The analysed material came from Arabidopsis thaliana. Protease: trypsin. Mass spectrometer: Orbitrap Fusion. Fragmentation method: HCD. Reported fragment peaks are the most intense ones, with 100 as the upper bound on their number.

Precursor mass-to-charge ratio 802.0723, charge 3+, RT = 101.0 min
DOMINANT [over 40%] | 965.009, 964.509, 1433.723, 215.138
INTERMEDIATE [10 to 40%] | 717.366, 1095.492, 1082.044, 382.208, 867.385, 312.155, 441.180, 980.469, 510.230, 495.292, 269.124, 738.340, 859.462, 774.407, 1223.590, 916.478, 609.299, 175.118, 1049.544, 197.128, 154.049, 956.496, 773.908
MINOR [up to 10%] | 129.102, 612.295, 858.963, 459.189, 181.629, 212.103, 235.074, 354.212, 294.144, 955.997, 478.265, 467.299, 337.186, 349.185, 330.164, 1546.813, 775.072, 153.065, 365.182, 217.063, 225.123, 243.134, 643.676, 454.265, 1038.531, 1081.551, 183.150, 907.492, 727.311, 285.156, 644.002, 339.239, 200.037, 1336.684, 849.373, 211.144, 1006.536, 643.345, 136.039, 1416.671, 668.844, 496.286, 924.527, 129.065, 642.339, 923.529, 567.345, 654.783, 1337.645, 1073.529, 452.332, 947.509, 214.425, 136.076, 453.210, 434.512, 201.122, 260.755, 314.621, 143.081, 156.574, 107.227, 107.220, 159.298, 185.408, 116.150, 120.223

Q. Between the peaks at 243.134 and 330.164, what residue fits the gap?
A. The residue matching the gap of 87.030 is serine (S), residue mass 87.032.

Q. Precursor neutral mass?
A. 2403.195 Da, calculated as (m/z − 1.00728) × 3.

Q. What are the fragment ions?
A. 175.118: y1+, 453.210: y3+, 510.230: y4+, 609.299: y5+, 738.340: y6+, 867.385: y7+, 980.469: y8+, 1095.492: y9+, 1223.590: y10+, 612.295: y10++, 1336.684: y11+, 668.844: y11++, 1433.723: y12+, 717.366: y12++, 1546.813: y13+, 773.908: y13++, 858.963: y15++, 964.509: y17++, 1081.551: y19++, 243.134: b2+, 330.164: b3+, 849.373: y7-H2O+, 955.997: y17-NH3++, 1049.544: y19-CH4SO++, 225.123: b2-H2O+, 312.155: b3-H2O+, 459.189: b4-H2O+, 727.311: b7-H2O+, 907.492: b9-CH4SO+, 215.138: a2+, 183.150: internal LP-CO, 201.122: internal IS, 211.144: internal LP, 212.103: internal PN, 217.063: internal SM(ox)-H2O, 235.074: internal SM(ox), 269.124: internal PNG, 285.156: internal NGL, 339.239: internal PLK, 382.208: internal PNGL, 454.265: internal PLKD, 495.292: internal PNGLL, 567.345: internal PLKDI, 136.076: Y immonium, 774.407: y13++ M+1, 859.462: y15++ M+1, 956.496: y17-NH3++ M+1, 965.009: y17++ M+1

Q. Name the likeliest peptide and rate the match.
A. EISM(ox)PNGLLPLKDIEEVGYDR - very high

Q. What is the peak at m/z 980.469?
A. The peak at m/z 980.469 is the ion y8+, which here means the last 8 residues (IEEVGYDR), charge 1+.